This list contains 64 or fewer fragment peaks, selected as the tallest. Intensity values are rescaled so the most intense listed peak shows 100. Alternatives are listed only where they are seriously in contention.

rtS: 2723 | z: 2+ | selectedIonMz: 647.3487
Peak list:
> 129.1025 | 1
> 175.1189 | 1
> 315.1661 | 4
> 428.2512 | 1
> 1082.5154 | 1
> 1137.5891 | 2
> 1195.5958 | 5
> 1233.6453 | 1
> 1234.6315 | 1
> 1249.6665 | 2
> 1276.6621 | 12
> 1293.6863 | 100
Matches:
- KGEIFHRNHR (confidence 0.85)
Molecular formula: C56H88N22O14
Calculated mass: 1292.6850 Da
Precursor mass error: -1.7 ppm
Peak assignments:
  1293.6863 prec
  315.1661 b3
  428.2512 b4
  175.1189 y1

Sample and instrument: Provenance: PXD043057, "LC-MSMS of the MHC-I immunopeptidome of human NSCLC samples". Sample organism: Homo sapiens. Frozen tumor tissue homogenized in CHAPS lysis buffer; MHC I complexes immunoprecipitated with W6/32 antibody beads, acid-eluted, peptides desalted on C18 stage tips; label-free nanoLC-MS/MS (C18, positive mode) on Q Exactive HF or Orbitrap Exploris 480. Protease: none.